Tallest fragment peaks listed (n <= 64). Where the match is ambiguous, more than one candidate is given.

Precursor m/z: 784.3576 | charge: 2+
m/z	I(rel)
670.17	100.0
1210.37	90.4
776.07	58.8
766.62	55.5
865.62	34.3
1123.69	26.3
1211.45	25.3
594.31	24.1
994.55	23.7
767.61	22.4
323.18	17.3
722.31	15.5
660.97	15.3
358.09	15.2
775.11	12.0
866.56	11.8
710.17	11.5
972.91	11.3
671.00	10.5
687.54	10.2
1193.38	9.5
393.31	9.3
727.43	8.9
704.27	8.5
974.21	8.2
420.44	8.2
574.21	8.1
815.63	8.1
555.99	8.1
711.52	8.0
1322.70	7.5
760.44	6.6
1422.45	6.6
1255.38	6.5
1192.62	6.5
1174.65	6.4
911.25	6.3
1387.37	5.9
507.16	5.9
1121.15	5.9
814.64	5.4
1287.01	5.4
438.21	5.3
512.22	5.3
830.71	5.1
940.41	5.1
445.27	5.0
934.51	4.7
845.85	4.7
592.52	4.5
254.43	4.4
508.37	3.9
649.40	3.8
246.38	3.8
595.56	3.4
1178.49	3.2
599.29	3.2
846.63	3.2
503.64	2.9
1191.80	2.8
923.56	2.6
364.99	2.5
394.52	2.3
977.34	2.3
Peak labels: 670.17 y(12)^2, 1210.37 y(11), 865.62 y(8), 1123.69 y(10), 1211.45 y(11) iso1, 594.31 y(6), 994.55 y(9), 722.31 y(7), 660.97 y(12)-H2O^2, 358.09 b(3), 775.11 precursor-H2O^2, 866.56 y(8) iso1, 1193.38 y(11)-NH3, 727.43 y(13)^2, 704.27 y(7)-H2O, 974.21 b(8), 420.44 y(4), 574.21 b(5), 711.52 b(13)^2, 1322.70 b(12), 1192.62 y(11)-H2O, 507.16 y(5), 445.27 b(4), 246.38 y(2), 977.34 y(9)-NH3
Proposed sequence: NDKSEEE(+14.02)QSSSSVK (prob. 85%); NDKSEE(+14.02)EQSSSSVK (prob. 5%)
Same sequence; the site is what is uncertain.
Mods: methylation on E7; Formula: C61H102N18O30; Calculated monoisotopic mass: 1566.7009 Da; Bond coverage: 12 of 13; Species: Homo sapiens; Precursor neutral mass: 1566.701 Da; Order not shown by the fragments: none

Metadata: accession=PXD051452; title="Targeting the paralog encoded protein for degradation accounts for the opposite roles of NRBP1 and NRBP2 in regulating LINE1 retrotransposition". Species sampled: Homo sapiens. CHAPS lysis, anti-NRBP1/2 or IgG immunoprecipitation on Protein G Dynabeads, 4–12% Bis-Tris gel, in-gel trypsin digestion; nanoLC C18 on LTQ Orbitrap XL (TOP5) or Orbitrap Elite (TOP25), data-dependent acquisition. The sample: strain: MCF-7; material: cells; extract: immunoprecipitate, in-gel trypsin digest. Proteins were cut into peptides with trypsin. Expect fragment mass errors of up to 0.5 m/z.